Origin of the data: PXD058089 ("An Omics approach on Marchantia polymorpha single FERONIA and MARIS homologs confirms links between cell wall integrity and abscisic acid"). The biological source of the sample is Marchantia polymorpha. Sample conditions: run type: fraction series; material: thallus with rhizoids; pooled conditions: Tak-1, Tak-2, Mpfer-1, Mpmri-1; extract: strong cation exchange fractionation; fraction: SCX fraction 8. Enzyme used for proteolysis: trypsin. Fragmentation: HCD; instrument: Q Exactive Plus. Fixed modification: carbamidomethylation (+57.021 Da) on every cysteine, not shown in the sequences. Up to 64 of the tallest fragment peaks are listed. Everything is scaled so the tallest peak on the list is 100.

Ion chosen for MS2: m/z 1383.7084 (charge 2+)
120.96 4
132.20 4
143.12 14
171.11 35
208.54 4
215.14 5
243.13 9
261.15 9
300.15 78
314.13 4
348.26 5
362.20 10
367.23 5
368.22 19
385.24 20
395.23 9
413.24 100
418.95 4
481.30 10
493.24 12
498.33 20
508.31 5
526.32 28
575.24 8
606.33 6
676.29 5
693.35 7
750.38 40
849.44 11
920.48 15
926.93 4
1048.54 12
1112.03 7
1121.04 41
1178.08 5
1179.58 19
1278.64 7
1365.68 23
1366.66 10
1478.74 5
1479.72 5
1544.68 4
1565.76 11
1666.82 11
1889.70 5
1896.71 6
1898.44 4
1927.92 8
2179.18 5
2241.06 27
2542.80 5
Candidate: GLELIPSENFTSLSVMQAVGSIMTNK 99%
Mods: none; Molecular formula: C120H200N30O40S2; Precursor error: +1.6 ppm; Intensity explained: 84%; Bond coverage: 19 of 25; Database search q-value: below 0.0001; Taxon: Marchantia polymorpha; Observed mass: 2765.402 Da
Identified fragments:
m/z 143.12: a2
m/z 171.11: b2
m/z 215.14: int(LE-CO)
m/z 243.13: int(LE)
m/z 261.15: y2
m/z 300.15: b3
m/z 314.13: int(PSE)
m/z 362.20: y3
m/z 385.24: a4
m/z 395.23: b4-H2O
m/z 413.24: b4
m/z 493.24: y4
m/z 498.33: a5
m/z 508.31: b5-H2O
m/z 526.32: b5
m/z 575.24: int(PSENF)
m/z 606.33: y5
m/z 676.29: int(PSENFT)
m/z 693.35: y6
m/z 750.38: y7
m/z 849.44: y8
m/z 920.48: y9
m/z 1048.54: y10
m/z 1112.03: y21-H2O²⁺
m/z 1121.04: y21²⁺
m/z 1179.58: y11
m/z 1278.64: y12
m/z 1365.68: y13
m/z 1478.74: y14
m/z 1666.82: y16
m/z 1927.92: y18
m/z 2241.06: y21